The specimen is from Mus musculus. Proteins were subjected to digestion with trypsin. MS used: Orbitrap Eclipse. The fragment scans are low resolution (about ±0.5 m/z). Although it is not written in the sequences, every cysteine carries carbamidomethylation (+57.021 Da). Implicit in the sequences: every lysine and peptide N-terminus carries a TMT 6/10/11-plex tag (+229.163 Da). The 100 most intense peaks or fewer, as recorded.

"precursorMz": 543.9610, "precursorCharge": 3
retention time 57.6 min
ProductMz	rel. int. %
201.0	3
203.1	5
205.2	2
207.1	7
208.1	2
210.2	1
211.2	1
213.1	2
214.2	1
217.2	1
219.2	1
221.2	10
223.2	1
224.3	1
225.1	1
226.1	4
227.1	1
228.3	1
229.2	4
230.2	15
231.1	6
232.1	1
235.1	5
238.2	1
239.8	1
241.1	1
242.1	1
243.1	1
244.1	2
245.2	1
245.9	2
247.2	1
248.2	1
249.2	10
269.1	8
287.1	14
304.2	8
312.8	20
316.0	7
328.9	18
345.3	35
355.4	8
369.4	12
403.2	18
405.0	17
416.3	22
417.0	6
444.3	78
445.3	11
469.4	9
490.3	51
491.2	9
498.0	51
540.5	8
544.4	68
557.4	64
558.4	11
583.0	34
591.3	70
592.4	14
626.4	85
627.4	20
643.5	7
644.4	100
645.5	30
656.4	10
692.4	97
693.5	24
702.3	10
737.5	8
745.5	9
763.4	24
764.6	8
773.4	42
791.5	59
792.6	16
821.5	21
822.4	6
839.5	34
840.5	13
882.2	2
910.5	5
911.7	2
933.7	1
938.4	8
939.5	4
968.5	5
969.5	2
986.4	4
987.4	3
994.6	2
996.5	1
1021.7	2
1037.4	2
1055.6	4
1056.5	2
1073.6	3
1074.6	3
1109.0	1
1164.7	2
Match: DVISFFTTSVER (99%)
Precursor mass error: -0.1 ppm
Explained intensity: 70%
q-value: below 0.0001
Species: Mus musculus
Residues whose order the peaks leave open: E11-R12
Fragment assignments:
- 245.9: y4(2+)
- 287.1: y2-NH3
- 304.2: y2
- 345.3: b1
- 403.2: y3
- 416.3: a2
- 444.3: b2
- 445.3: b2 13C
- 490.3: y4
- 491.2: y4 13C
- 557.4: b3
- 558.4: b3 13C
- 591.3: y5
- 592.4: y5 13C
- 626.4: b4-H2O
- 627.4: b4-H2O 13C
- 643.5: y11(2+)
- 644.4: b4
- 645.5: b4 13C
- 692.4: y6
- 693.5: y6 13C
- 763.4: a5
- 773.4: b5-H2O
- 791.5: b5
- 792.6: b5 13C
- 821.5: y7-H2O
- 839.5: y7
- 840.5: y7 13C
- 938.4: b6
- 939.5: b6 13C
- 968.5: y8-H2O
- 986.4: y8
- 987.4: y8 13C
- 1055.6: y9-H2O
- 1056.5: y9-H2O 13C
- 1073.6: y9